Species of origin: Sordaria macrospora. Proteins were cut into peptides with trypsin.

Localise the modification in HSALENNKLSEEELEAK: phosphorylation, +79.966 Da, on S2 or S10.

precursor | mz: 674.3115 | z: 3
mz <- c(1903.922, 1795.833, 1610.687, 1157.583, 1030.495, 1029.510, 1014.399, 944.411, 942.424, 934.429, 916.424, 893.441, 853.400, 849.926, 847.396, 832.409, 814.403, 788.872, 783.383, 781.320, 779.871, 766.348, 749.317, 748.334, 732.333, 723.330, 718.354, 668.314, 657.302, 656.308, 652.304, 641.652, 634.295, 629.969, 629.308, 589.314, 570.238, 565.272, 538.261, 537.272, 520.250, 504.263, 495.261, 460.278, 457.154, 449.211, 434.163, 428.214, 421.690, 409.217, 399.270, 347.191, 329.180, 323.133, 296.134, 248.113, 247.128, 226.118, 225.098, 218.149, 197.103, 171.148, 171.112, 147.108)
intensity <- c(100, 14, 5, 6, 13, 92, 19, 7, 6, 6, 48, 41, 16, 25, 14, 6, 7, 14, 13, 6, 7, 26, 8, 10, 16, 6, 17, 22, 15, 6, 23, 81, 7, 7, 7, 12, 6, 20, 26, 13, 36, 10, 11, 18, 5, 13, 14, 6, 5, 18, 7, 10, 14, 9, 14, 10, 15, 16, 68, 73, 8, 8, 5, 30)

b2 at 225.098, b5 at 538.261 and b7 at 766.348: consistent with S10, not with S2. The site of modification is S10; the peptide is HSALENNKLS[Phospho]EEELEAK.

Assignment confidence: very high
Fragment ions: 197.10 a2 | 218.15 y2 | 225.10 b2 | 296.13 b3 | 329.18 y3-H2O | 347.19 y3 | 409.22 b4 | 428.21 internal ALEN | 460.28 y4 | 495.26 b9-H2O²⁺ | 504.26 b9²⁺ | 520.25 b5-H2O | 538.26 b5 | 589.31 y5 | 634.30 b6-H2O | 641.65 parent-H3PO4³⁺ | 652.30 b6 | 668.31 parent-H2O³⁺ | 718.35 y6 | 732.33 b13-H3PO4²⁺ | 748.33 b7-H2O | 749.32 b7-NH3 | 766.35 b7 | 781.32 b13²⁺ | 788.87 b14-H3PO4²⁺ | 814.40 y14-H3PO4²⁺ | 847.40 y7 | 849.93 y15-H3PO4²⁺ | 853.40 b15-H3PO4²⁺ | 893.44 y16-H3PO4²⁺ | 916.42 y8-H3PO4 | 942.42 y16²⁺ | 1014.40 y8 | 1029.51 y9-H3PO4 | 1157.58 y10-H3PO4